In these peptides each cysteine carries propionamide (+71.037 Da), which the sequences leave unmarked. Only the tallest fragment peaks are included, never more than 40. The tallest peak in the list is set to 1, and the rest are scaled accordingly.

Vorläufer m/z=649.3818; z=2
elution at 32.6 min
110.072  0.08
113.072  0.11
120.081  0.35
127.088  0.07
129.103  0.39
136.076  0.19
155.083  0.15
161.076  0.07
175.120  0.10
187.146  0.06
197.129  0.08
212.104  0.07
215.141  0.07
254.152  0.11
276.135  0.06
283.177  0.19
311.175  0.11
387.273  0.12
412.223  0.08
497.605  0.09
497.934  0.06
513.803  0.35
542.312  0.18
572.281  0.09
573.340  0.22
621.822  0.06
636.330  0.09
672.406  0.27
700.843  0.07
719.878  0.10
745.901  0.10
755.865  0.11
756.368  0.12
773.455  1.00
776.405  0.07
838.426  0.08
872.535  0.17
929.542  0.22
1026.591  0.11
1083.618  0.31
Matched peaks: 175.120 y1 +R, 387.273 y3 +VL, 573.340 y5 +AD, 672.406 y6 +V, 773.455 y7 +T, 872.535 y8 +V, 929.542 y9 +G, 1026.591 y10 +P, 513.803 y10++, 1083.618 y11 +G, 542.312 y11++, 215.141 b2 +LT, 197.129 b2-H2O, 254.152 b3-H2O, 187.146 a2, 127.088 GP-CO internal, 155.083 GP internal, 212.104 GPG internal, 311.175 GPGV internal
Peptide call: LTGPGVTVADVLR
Probability: 0.99
Not ruled out: n/a
PTMs: none | Elemental formula: C57H100N16O18 | Monoisotopic mass: 1296.7402 Da | Precursor mass error: +6.9 ppm | Bond coverage: 9 of 12 | Observed mass: 1296.749 Da | Residues whose order the peaks leave open: L1-T2, A9-D10, V11-L12

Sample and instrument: Material from Desulfofundulus sp. TPOSR was analysed. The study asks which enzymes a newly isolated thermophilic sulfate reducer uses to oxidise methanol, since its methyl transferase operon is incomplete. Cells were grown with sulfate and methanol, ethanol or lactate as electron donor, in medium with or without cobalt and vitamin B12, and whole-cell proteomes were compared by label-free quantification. Experimental condition: strain: TPOSR (DSM 110707); genome: GCF_011393055.1; material: cells; treatment: lactate (20 mM) as electron donor; time: mid-exponential phase. Protein digestion was performed with trypsin. These are HCD spectra acquired on Orbitrap Exploris 480.